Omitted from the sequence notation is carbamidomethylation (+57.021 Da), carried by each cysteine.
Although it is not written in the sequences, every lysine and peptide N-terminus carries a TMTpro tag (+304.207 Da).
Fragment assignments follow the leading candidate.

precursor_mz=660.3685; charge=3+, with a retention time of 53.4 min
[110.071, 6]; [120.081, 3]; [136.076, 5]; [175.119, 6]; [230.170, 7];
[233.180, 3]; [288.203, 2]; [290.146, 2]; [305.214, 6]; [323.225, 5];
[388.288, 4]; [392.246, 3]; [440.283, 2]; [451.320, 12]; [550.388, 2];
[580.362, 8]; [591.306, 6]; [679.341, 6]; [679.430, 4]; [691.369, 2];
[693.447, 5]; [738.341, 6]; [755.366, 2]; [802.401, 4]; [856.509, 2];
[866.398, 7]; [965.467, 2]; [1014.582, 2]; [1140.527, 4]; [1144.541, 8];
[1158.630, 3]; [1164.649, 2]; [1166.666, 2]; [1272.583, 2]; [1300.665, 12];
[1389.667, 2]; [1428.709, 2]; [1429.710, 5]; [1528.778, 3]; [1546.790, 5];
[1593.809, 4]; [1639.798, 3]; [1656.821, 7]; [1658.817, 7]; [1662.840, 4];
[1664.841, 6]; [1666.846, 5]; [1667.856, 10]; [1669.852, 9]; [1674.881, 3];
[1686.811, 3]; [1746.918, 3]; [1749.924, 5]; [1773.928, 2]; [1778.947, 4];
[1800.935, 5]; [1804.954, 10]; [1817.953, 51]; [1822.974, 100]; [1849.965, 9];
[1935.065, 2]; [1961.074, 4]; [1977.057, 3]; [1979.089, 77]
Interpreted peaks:
  1979.09 p
  1300.67 b9
  451.32 y1
  305.21 intact tag
  1429.71 b10
  679.43 y3
  392.25 b1
  1158.63 y7
  1528.78 b11
  550.39 y2
Assignment: SVQTTLQTDEVK with a sodium ion in place of a proton (+21.982 Da); the site is not settled (outside chance)

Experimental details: Taxonomy: Rattus norvegicus. The sample: material: hippocampus; time: young adult (8 weeks old at start); tmt mix: ethanol gavage and water gavage rats; fraction: 22. The peptides come from proteins digested with trypsin. The measurements were made on Q Exactive HF.